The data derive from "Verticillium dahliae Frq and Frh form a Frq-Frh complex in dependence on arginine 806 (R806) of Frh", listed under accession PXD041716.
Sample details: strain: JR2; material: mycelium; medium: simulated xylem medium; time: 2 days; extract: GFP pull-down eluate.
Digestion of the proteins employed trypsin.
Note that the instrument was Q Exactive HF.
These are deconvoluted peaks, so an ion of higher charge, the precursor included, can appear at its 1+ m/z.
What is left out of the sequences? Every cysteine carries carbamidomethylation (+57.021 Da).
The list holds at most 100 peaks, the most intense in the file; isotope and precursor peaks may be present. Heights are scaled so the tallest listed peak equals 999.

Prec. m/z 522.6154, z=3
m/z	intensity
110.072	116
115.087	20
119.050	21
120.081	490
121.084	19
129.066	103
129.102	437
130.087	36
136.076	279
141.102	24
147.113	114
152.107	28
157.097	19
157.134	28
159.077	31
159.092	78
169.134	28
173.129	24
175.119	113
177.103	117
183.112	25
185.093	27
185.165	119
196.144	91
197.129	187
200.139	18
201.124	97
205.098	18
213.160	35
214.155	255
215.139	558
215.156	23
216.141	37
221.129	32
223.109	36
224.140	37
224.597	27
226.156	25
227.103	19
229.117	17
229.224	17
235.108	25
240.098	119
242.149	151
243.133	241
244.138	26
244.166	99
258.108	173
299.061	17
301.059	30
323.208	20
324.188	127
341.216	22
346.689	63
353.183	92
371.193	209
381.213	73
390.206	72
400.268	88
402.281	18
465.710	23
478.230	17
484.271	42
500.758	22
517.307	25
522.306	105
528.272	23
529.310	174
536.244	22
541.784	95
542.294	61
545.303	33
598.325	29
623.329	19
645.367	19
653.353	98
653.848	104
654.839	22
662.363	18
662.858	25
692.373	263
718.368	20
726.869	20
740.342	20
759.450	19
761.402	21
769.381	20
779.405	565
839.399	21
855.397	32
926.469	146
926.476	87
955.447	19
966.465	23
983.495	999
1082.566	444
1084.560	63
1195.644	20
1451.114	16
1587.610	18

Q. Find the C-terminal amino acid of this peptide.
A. K, lysine.

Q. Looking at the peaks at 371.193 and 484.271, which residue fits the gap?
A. The interval measures 113.078 and matches leucine or isoleucine (L/I), residue mass 113.084.

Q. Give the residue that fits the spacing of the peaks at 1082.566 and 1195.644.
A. The gap equals 113.078 and corresponds to leucine or isoleucine (L/I), which has a residue mass of 113.084.

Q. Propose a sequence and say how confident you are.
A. LEQIVGFSYERPK (0.99)

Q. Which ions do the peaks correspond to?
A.
m/z 983.495: y8
m/z 779.405: y6
m/z 215.139: a2
m/z 120.081: imm(F)
m/z 1082.566: y9
m/z 129.102: y1-H2O
m/z 136.076: imm(Y)
m/z 692.373: y5
m/z 214.155: int QI-CO
m/z 243.133: b2
m/z 371.193: b3
m/z 529.310: y4
m/z 258.108: int EQ
m/z 242.149: int QI
m/z 240.098: int EQ-H2O
m/z 185.165: int IV-CO
m/z 177.103: int GF-CO
m/z 147.113: y1
m/z 653.848: y11-NH3++
m/z 244.166: y2
m/z 653.353: y11-H2O++
m/z 541.784: y9++
m/z 353.183: b3-H2O
m/z 400.268: y3
m/z 926.476: y7
m/z 390.206: y6++
m/z 346.689: y5++
m/z 484.271: b4
m/z 216.141: a2 M+1
m/z 130.087: y1-NH3
m/z 213.160: int IV
m/z 598.325: y10++
m/z 244.138: b2 M+1
m/z 226.156: y2-H2O
m/z 235.108: int FS
m/z 966.465: y8-NH3
m/z 215.156: int QI-CO M+1
m/z 536.244: int SYER
m/z 341.216: int QIV
m/z 761.402: y6-H2O
m/z 726.869: y12++
m/z 1195.644: y10
m/z 718.368: y12-NH3++
m/z 121.084: imm(F) M+1
m/z 157.097: int VG
m/z 662.363: y11++
m/z 205.098: int GF